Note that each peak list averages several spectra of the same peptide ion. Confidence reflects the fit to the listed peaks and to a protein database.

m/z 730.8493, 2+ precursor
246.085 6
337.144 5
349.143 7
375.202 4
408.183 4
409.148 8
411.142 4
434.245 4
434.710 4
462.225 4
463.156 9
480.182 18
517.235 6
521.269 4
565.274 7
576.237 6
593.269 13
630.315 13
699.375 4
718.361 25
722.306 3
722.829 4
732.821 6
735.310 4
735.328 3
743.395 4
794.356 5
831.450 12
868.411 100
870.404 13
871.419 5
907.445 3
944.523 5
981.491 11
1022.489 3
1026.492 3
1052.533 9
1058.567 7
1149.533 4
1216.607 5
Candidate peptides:
- MNYAIPSYIC(+57.02)TK - 99%
Mods: carbamidomethylation on C10 | Formula: C65H101N15O19S2 | Explained intensity: 59%
Peak identities: y3 = 408.18; y4 = 521.27; y7 = 868.41; y7++ = 434.71; y8 = 981.49; y9 = 1052.53; b2 = 246.09; b3 = 409.15; b4 = 480.18; b5 = 593.27; b4-NH3 = 463.16; b5-NH3 = 576.24; a5 = 565.27; internal NYA = 349.14; internal NYAI = 462.23; internal PSYIC(+57.02)T = 722.31

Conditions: Sample from Zea mays. Precursor fragmentation: CID.